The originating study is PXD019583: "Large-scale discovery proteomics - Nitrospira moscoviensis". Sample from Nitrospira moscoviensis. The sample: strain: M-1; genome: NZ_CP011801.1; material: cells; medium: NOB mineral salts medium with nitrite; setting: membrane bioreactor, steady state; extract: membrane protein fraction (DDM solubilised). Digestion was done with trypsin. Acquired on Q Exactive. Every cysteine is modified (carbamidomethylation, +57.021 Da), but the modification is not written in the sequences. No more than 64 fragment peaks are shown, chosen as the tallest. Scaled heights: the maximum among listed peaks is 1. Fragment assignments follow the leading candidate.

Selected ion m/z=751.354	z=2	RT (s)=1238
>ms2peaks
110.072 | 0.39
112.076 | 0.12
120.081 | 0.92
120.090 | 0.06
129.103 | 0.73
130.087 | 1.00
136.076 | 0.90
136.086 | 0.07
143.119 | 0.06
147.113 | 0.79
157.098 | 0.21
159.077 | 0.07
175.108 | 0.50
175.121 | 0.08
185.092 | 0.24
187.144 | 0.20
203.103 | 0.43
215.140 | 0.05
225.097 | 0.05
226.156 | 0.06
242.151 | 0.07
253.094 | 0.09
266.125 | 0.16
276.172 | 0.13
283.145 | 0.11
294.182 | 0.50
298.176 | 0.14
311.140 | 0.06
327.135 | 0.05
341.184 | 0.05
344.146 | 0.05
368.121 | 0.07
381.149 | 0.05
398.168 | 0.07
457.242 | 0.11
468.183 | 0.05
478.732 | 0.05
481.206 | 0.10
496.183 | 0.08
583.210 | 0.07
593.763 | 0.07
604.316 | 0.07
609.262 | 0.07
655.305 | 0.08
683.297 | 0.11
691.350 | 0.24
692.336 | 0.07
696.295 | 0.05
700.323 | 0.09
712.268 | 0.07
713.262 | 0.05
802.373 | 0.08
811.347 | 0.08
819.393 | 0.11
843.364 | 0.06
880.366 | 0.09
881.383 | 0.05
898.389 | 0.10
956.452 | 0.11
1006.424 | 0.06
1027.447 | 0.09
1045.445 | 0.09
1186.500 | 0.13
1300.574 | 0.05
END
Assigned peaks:
mz,ion
147.113,y1 +K
294.182,y2 +F
457.242,y3 +Y
604.316,y4 +F
691.350,y5 +S
819.393,y6 +Q
956.452,y7 +H
478.732,y7++
1186.500,y9 +DD
593.763,y9++
203.103,b2 +TT
683.297,b6
811.347,b7 +Q
898.389,b8 +S
1045.445,b9 +F
129.103,y1-H2O
130.087,y1-NH3
276.172,y2-H2O
802.373,y6-NH3
185.092,b2-H2O
298.176,b3-H2O
880.366,b8-H2O
1027.447,b9-H2O
175.108,a2
655.305,a6
187.144,int TI-CO
215.140,int TI
225.097,int DH-CO
253.094,int DH
266.125,int HQ
283.145,int FY-CO
311.140,int FY
344.146,int IDD
368.121,int DDH
381.149,int DHQ
398.168,int SFY
468.183,int DHQS
481.206,int IDDH
110.072,imm. H
120.081,imm. F
136.076,imm. Y
Likeliest peptide: TTIDDHQSFYFK, 99%
Modified residues: none; Monoisotopic mass: 1500.6885 Da; Bond coverage: 9 of 11; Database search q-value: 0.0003; Protein's organism: Nitrospira moscoviensis; Measured neutral mass: 1500.693 Da; Order taken from the database: none